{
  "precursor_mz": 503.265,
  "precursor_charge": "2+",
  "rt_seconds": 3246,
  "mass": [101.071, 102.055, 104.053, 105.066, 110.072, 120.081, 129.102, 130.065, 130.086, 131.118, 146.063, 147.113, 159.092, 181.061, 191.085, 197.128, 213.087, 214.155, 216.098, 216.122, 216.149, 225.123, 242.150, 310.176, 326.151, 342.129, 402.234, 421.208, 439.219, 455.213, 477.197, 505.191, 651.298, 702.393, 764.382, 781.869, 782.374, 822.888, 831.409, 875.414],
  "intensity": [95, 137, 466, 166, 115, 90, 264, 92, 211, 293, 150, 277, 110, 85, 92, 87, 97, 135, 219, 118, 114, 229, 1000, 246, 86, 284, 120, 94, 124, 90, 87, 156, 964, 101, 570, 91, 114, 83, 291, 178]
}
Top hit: IQIPDEYK, 0.99
Monoisotopic mass: 1004.5179 Da
Intensity explained: 63%
Backbone bonds with an ion: 5 of 7
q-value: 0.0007
Precursor neutral mass: 1004.515 Da
Matched peaks:
242.150 → b2
651.298 → y5
764.382 → y6
342.129 → internal PDE
147.113 → y1
129.102 → y1-H2O
310.176 → y2
225.123 → b2-NH3
130.086 → y1-NH3
875.414 → y7-NH3
505.191 → internal PDEY
102.055 → imm E
214.155 → a2
439.219 → y3
213.087 → internal PD
101.071 → imm Q
421.208 → y3-H2O
455.213 → internal IPDE
326.151 → y5++

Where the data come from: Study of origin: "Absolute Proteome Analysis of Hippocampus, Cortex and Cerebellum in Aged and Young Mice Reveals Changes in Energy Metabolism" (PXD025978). The sample under study is from Mus musculus. Recorded for this sample: strain: C57BL/10J; extract: SDS lysate, MED FASP LysC and trypsin digest. For digestion, trypsin was used. Instrument and fragmentation method: Q Exactive HF, HCD.